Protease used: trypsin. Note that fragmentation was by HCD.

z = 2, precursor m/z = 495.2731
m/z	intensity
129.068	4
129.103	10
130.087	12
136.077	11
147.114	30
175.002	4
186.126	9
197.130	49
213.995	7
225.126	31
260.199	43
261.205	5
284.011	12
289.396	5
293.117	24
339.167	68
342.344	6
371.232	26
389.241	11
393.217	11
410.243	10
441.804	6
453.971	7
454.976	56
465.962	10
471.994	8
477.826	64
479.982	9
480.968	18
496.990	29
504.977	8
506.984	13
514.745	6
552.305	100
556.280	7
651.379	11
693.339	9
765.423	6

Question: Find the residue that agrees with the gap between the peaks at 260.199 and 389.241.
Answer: With a residue mass of 129.043, glutamate (E) matches the gap of 129.042.

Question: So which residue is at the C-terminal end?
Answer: The residue is lysine (K).

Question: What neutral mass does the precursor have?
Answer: Taking the proton mass 1.00728 off the m/z and then multiplying by 2 gives 988.532 Da.

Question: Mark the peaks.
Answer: 129.10 (y1-H2O) | 130.09 (y1-NH3) | 136.08 (immonium Y) | 147.11 (y1) | 197.13 (a2) | 225.13 (b2) | 260.20 (y2) | 293.12 (internal-YE) | 339.17 (b3) | 371.23 (y3-H2O) | 389.24 (y3) | 552.31 (y4) | 651.38 (y5) | 765.42 (y6)

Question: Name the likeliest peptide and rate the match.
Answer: {"[-17.0265]-QLNVYEIK": "very high, 99%"}

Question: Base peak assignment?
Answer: At m/z 552.305 the ion is y4, which denotes the last 4 residues (YEIK), charge 1+.

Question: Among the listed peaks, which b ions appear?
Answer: b2 and b3.

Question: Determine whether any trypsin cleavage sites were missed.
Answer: None were missed.